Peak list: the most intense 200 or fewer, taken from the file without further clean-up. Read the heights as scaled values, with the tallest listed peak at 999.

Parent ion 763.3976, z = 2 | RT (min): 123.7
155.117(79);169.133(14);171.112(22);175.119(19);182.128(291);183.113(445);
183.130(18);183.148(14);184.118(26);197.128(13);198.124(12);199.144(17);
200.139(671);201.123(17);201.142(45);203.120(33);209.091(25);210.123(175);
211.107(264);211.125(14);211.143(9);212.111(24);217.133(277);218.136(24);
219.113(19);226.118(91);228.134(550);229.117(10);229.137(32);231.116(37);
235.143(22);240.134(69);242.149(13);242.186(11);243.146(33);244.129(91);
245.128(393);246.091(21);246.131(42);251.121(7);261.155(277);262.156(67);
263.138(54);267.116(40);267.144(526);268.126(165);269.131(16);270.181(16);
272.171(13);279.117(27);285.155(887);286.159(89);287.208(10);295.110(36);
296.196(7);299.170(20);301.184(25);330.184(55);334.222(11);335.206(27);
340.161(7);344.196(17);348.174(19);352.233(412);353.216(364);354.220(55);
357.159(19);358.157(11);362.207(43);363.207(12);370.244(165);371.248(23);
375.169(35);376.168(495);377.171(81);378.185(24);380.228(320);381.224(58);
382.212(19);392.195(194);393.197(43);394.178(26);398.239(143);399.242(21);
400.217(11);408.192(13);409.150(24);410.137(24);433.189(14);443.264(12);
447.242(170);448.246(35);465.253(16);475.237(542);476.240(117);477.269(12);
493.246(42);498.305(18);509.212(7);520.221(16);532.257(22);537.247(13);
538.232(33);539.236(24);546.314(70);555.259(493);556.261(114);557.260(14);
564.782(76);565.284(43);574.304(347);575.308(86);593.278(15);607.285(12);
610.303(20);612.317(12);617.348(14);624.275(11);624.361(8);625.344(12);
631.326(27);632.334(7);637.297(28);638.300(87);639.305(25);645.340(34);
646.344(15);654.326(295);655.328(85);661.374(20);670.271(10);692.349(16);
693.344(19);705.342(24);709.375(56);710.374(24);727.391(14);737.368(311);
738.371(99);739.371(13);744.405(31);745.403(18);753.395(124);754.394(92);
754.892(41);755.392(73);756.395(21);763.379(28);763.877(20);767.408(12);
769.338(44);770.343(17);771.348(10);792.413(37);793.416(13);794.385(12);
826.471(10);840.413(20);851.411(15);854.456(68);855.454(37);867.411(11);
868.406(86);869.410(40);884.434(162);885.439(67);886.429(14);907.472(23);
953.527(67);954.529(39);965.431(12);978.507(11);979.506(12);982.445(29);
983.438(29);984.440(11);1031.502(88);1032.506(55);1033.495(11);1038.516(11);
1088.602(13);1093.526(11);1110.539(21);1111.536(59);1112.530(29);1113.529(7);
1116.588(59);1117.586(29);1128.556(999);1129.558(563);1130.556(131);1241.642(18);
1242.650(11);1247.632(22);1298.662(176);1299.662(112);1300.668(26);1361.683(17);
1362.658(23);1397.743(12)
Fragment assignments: y2 (261.16), y3 (392.20), y4 (555.26), y5 (654.33), y6 (753.40), y7 (884.43), y8 (1031.50), y9 (1128.56), y9(2+) (564.78), y10 (1241.64), y11 (1298.66), b2 (228.13), b3 (285.16), b4 (398.24), y2-H2O (243.15), y2-NH3 (244.13), y3-NH3 (375.17), y4-H2O (537.25), y4-NH3 (538.23), y5-NH3 (637.30), y7-NH3 (867.41), y9-NH3 (1111.54), b2-H2O (210.12), b2-NH3 (211.11), b3-H2O (267.14), b3-NH3 (268.13), b4-H2O (380.23), b8-H2O (854.46), b9-H2O (953.53), b10-H2O (1116.59), b11-H2O (1247.63), b12-H2O (1361.68), b12-NH3 (1362.66), a2 (200.14), a4 (370.24), int(GI) (171.11), int(IP-CO) (183.15), int(VV) (199.14), int(MV-CO) (203.12), int(IP) (211.14), int(PF-CO) (217.13), int(MV) (231.12), int(VY-CO) (235.14), int(PF) (245.13), int(MN) (246.09), int(FM-CO) (251.12), int(VY) (263.14), int(YM-CO) (267.12), int(VGI) (270.18), int(FM) (279.12), int(YM) (295.11), int(MVV) (330.18), int(VVY) (362.21), int(PFM) (376.17), int(FMV) (378.19), int(VYM) (394.18), int(YMN) (409.15), int(PFMV) (475.24), int(MVVY) (493.25), int(PFMVV) (574.30), int(PFMVVY) (737.37), a2 M+1 (201.14), b2-H2O M+1 (211.13), b2-NH3 M+1 (212.11), int(PF-CO) M+1 (218.14), b2 M+1 (229.14), int(PF) M+1 (246.13), y2 M+1 (262.16), b3-NH3 M+1 (269.13), b3 M+1 (286.16), int(VVY) M+1 (363.21), a4 M+1 (371.25), int(PFM) M+1 (377.17), y3 M+1 (393.20), b4 M+1 (399.24), int(PFMV) M+1 (476.24), y4-NH3 M+1 (539.24), y4 M+1 (556.26), y4 M+2 (557.26), y9(2+) M+1 (565.28), int(PFMVV) M+1 (575.31), y5 M+1 (655.33), int(PFMVVY) M+1 (738.37), int(PFMVVY) M+2 (739.37), y6 M+1 (754.39), y6 M+2 (755.39), y6 M+3 (756.40), b8-H2O M+1 (855.45), y7 M+1 (885.44), b9-H2O M+1 (954.53), y8 M+1 (1032.51), y9-NH3 M+1 (1112.53), y9-NH3 M+2 (1113.53), b10-H2O M+1 (1117.59), y9 M+1 (1129.56), y9 M+2 (1130.56), y10 M+1 (1242.65), y11 M+1 (1299.66), y11 M+2 (1300.67)
Call: QVGIPFMVVYMNK (99%)
PTMs: none
Formula: C71H112N16O17S2
Theoretical neutral mass: 1524.7833 Da
Mass error: -1.7 ppm
Bonds covered: 10 of 12
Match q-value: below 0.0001
Protein: Elongation factor Tu (tuf1, Q5LMR5)
Residues: 120-132
Residues the ladder does not order: Q1-V2, N12-K13

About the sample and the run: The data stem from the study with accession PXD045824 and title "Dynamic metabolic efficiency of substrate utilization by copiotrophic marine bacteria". Species in the dataset: Alteromonas macleodii and Ruegeria pomeroyi DSS-3. Protease for the digest: trypsin. The experiment used Orbitrap Fusion as its mass spectrometer.